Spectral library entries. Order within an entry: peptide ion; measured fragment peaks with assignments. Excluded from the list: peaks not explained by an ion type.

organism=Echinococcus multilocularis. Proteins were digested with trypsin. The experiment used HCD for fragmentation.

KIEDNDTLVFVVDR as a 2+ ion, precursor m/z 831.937
1) 120.081 27 = imm(F)
2) 175.119 100 = y1+
3) 187.144 26 = TL-CO internal
4) 197.129 25 = TL-H2O internal
5) 215.139 20 = TL internal
6) 224.176 12 = b2-H2O+
7) 242.186 17 = b2+
8) 290.146 16 = y2+
9) 353.218 12 = b3-H2O+
10) 371.228 15 = b3+
11) 389.214 21 = y3+
12) 486.258 24 = b4+
13) 488.285 25 = y4+
14) 635.357 57 = y5+
15) 715.321 13 = b6+
16) 734.421 46 = y6+
17) 823.431 20 = p-NH3++
18) 847.513 28 = y7+
19) 948.553 65 = y8+
20) 1063.577 34 = y9+
21) 1160.605 12 = y10-NH3+
22) 1177.625 60 = y10+
23) 1292.649 53 = y11+
24) 1403.668 17 = y12-H2O+
25) 1421.689 86 = y12+
26) 1534.772 30 = y13+
Certainty: 99%

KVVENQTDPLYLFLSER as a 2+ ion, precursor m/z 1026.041
1) 175.119 22 = y1+
2) 200.176 6 = a2+
3) 201.123 4 = LS internal
4) 210.160 6 = b2-H2O+
5) 211.144 4 = b2-NH3+
6) 213.087 5 = DP internal
7) 228.171 6 = b2+
8) 229.118 6 = VE internal
9) 243.109 8 = NQ internal
10) 309.228 10 = b3-H2O+
11) 327.238 9 = b3+
12) 391.193 13 = y3+
13) 471.216 4 = VENQ internal
14) 504.276 12 = y4+
15) 553.298 10 = b5-NH3+
16) 651.346 17 = y5+
17) 764.428 16 = y6+
18) 897.428 5 = b8-NH3+
19) 914.454 19 = b8+
20) 927.495 14 = y7+
21) 1017.527 7 = p-NH3++
22) 1137.629 100 = y9+
23) 1252.656 17 = y10+
24) 1353.700 21 = y11+
25) 1464.730 6 = y12-NH3+
26) 1481.770 9 = y12+
27) 1595.809 12 = y13+
28) 1724.841 9 = y14+
29) 1823.930 6 = y15+
Certainty: 99%